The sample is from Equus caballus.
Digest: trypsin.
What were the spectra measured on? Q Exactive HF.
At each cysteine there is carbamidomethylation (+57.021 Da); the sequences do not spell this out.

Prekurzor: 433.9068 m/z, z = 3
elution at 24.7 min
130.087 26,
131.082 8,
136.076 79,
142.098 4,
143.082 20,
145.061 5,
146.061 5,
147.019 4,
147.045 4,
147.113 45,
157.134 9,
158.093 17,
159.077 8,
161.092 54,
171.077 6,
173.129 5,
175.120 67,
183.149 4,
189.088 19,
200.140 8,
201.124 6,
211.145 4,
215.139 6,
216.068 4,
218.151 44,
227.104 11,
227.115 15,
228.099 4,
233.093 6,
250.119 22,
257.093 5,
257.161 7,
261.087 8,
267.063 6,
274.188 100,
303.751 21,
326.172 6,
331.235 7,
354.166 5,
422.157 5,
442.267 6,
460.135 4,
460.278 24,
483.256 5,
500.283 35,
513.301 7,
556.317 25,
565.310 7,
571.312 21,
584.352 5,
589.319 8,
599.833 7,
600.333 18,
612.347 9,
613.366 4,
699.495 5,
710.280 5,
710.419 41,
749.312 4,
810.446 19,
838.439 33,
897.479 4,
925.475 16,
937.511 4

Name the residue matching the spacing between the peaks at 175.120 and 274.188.
The step is 99.068; valine (V) has residue mass 99.068 and matches it.

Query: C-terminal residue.
Arginine [R].

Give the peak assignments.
{"y1": 175.120, "y2": 274.188, "y4": 500.283, "y5": 613.366, "y6": 710.419, "y10²⁺": 556.317, "y11²⁺": 599.833, "b2": 189.088, "b9": 897.479, "y1-NH3": 158.093, "y2-NH3": 257.161, "y4-NH3": 483.256, "b2-H2O": 171.077, "a2": 161.092, "int(PEV)": 326.172}

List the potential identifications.
TSSASRPLPEVR
Estimated confidence: firm

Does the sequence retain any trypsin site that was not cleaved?
Zero missed sites.

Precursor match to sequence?
Theory gives m/z 433.9054; the error is then +3.3 ppm.

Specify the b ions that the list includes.
b2 and b9.

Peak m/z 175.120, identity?
Peak m/z 175.120 -> y1: the last residue (R), charge 1+.